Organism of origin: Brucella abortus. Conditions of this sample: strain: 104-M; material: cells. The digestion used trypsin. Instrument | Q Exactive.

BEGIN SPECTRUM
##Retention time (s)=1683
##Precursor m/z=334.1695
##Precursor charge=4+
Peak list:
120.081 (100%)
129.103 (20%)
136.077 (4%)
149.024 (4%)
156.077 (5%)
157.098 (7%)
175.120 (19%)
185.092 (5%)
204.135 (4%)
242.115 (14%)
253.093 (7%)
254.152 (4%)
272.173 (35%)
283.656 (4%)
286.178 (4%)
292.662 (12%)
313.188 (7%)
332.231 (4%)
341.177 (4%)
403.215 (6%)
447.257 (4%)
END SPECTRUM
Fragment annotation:
204.135  y2
332.231  y3
447.257  y4
292.662  y5^2+
185.092  b2
242.115  b3
129.103  y1-H2O
283.656  y5-H2O^2+
157.098  a2
253.093  internal DH
254.152  internal PGV
120.081  imm(F)
Interpretation: SPGVFFDHDKGK [secure]
Chemical formula: C61H88N16O18
Mass error: +2.0 ppm
Cleavages seen: 6 of 11
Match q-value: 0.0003
Source protein: DNA-directed RNA polymerase subunit beta (rpoB, Q57CP8)
Location: 160-171
Order not fixed by the main ion series: S1-P2, V4-D7, G11-K12